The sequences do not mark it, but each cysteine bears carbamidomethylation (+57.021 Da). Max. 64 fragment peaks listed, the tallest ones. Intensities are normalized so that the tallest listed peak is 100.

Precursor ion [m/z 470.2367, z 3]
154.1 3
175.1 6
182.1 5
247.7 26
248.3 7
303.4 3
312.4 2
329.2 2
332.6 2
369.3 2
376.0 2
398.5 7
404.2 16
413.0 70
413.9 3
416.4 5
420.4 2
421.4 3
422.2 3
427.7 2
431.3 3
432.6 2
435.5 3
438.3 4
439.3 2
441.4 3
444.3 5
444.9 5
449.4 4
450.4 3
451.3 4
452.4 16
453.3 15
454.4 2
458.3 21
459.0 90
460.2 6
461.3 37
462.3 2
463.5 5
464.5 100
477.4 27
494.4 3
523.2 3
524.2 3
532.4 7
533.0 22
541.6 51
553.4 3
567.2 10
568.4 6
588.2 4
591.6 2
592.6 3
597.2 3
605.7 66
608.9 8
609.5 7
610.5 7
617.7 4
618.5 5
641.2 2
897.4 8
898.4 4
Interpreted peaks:
175.1,y1
494.4,y3
247.7,y3++
369.3,y5++
413.0,y6++
477.4,y7++
541.6,y8++
605.7,y9++
458.3,b8++
182.1,b2-H2O
567.2,b5-H2O
464.5,parent-H2O+++
Top candidate: QAKQESNEYRR (99%)
Calculated mass: 1407.6855 Da
Precursor mass error: +2.0 ppm
Share of listed intensity explained: 51%
Cleavages seen: 7 of 10
Organism: Mus musculus
Observed mass: 1407.688 Da

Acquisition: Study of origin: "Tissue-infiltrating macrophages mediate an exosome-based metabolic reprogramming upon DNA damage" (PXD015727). Organism(s): Mus musculus. Conditions of this sample: run type: fraction series; material: bone marrow-derived macrophage conditioned medium; medium: serum-free medium; time: 24 hours culture; extract: SDS-PAGE gel slices, in-gel trypsin digest. Enzyme used for proteolysis: trypsin. Spectrometer: LTQ Orbitrap. MS2 resolution: low (0.5 m/z tolerance).